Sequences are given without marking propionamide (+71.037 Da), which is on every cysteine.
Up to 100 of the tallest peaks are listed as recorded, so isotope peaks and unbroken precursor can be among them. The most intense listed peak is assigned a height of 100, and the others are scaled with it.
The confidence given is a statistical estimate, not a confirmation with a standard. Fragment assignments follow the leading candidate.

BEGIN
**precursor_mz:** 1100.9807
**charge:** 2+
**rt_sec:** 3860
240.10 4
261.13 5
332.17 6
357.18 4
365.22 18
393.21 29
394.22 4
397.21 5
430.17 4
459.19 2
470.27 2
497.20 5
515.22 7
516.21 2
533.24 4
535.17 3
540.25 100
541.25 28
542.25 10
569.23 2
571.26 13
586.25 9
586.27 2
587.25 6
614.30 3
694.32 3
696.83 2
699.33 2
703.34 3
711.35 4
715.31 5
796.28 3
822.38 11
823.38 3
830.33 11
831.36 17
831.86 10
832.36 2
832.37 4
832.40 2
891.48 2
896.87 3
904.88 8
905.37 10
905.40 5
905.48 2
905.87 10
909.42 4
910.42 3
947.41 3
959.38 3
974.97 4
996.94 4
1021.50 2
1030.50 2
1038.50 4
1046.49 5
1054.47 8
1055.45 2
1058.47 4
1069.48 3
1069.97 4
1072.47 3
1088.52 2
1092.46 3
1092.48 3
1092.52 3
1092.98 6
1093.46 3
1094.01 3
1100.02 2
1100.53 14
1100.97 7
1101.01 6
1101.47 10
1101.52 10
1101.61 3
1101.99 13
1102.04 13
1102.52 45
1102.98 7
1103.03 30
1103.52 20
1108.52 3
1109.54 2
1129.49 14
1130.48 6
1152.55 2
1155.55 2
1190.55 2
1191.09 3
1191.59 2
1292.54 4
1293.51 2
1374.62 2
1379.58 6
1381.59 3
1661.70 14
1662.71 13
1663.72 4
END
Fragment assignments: y3 (397.21); y4 (571.26); y6 (715.31); y7 (830.33); y8 (959.38); y11 (1292.54); y12 (1379.58); y15 (1661.70); y15²⁺ (831.36); y16²⁺ (904.88); y18²⁺ (996.94); b4 (393.21); b5 (540.25); b7 (694.32); b8 (822.38); b9 (909.42); b10 (1072.47); b11 (1129.49); b10-H2O (1054.47); b10-NH3 (1055.45); a4 (365.22); p-NH3²⁺ (1092.46); internal IM[+15.9949] (261.13); internal AIM[+15.9949] (332.17); internal M[+15.9949]PGQ (430.17); internal PGQSY (533.24); b4 13C (394.22); b5 13C (541.25); b5 13C2 (542.25); y15²⁺ 13C (831.86); y15²⁺ 13C2 (832.36); y16²⁺ 13C (905.37); y16²⁺ 13C2 (905.87); b9 13C (910.42); b11 13C (1130.48); y15 13C (1662.71); y15 13C2 (1663.72)
Plausible peptides:
  [-17.0265]-QPAIM[+15.9949]PGQSYGLEDGSCSYK - secure, 99%
Modifications: cyclisation to pyroglutamate on the N-terminus and oxidation on M5
Elemental formula: C94H141N23O34S2
Theoretical neutral mass: 2199.9453 Da
Intensity explained: 54%
Bond coverage: 13 of 19
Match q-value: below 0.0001
Species: Homo sapiens
Measured neutral mass: 2199.947 Da

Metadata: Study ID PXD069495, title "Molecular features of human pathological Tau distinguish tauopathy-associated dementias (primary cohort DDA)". organism=Homo sapiens. The sample: material: cerebral cortex; clinical group: chronic traumatic encephalopathy; extract: sarkosyl-insoluble fraction. enzyme=trypsin. Mass spectrometer: timsTOF Pro.